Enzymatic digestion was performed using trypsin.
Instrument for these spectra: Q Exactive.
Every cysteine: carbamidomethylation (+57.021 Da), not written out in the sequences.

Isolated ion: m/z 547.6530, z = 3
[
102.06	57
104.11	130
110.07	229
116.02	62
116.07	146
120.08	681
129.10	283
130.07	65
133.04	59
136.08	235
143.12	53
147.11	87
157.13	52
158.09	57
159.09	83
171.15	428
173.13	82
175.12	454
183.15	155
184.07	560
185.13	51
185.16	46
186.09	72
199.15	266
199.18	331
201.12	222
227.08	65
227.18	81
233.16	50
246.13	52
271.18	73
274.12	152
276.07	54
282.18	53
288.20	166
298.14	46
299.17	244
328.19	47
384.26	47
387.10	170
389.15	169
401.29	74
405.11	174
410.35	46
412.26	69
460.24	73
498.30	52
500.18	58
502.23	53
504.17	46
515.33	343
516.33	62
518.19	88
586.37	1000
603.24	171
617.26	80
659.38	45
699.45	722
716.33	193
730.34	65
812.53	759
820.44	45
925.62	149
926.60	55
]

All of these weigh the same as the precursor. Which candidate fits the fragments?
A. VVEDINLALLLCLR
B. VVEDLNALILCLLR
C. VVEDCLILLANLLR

Answer C: VVEDCLILLANLLR. b and y ions matched: 4 for A, 5 for B and 12 for C.

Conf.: secure
Annotated peaks: imm E = 102.06 | imm C(cam) = 133.04 | int LA-CO = 157.13 | y1-NH3 = 158.09 | a2 = 171.15 | y1 = 175.12 | int LA = 185.13 | int AN = 186.09 | b2 = 199.15 | int LI-CO = 199.18 | int LI = 227.18 | int CL-CO = 246.13 | y2-NH3 = 271.18 | int CL = 274.12 | int DC = 276.07 | y2 = 288.20 | int LAN = 299.17 | b3 = 328.19 | y3-NH3 = 384.26 | int EDC-H2O = 387.10 | int DCL = 389.15 | y3 = 401.29 | int EDC = 405.11 | int LLAN = 412.26 | y4-NH3 = 498.30 | int DCLI = 502.23 | int VEDC = 504.17 | y4 = 515.33 | int EDCL = 518.19 | y5 = 586.37 | b5 = 603.24 | y6 = 699.45 | b6 = 716.33 | y7 = 812.53 | y8 = 925.62